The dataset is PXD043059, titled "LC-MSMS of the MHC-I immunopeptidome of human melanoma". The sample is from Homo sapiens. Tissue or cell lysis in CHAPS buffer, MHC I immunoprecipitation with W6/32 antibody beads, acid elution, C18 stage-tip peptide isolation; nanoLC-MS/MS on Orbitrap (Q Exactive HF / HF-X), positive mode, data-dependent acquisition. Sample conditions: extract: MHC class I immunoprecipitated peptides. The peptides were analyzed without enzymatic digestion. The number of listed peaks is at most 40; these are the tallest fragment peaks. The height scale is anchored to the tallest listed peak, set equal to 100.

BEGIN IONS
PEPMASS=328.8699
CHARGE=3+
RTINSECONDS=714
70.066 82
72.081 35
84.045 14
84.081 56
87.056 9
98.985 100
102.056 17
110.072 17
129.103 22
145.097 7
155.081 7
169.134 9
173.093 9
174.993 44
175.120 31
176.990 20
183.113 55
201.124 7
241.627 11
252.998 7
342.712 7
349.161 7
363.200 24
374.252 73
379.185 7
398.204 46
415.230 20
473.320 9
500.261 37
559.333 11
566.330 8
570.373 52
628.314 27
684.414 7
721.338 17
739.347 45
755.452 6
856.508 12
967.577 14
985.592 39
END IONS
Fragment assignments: 175.120 y1 +R, 374.252 y3 +AK, 473.320 y4 +V, 570.373 y5 +P, 684.414 y6 +N, 342.712 y6(2+), 755.452 y7 +A, 856.508 y8 +T, 415.230 b4, 398.204 b4-NH3, 70.066 imm. P, 72.081 imm. V, 84.081 imm. K-NH3, 87.056 imm. N
Top candidate: KTANPVAKR
Match confidence: 0.99
Other contenders: none
Modified residues: none; Chemical formula: C42H77N15O12; Theoretical neutral mass: 983.5876 Da; Precursor mass error: +0.3 ppm; Explained intensity: 43%; Bonds covered: 7 of 8; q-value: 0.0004; Organism: Homo sapiens; Observed mass: 983.588 Da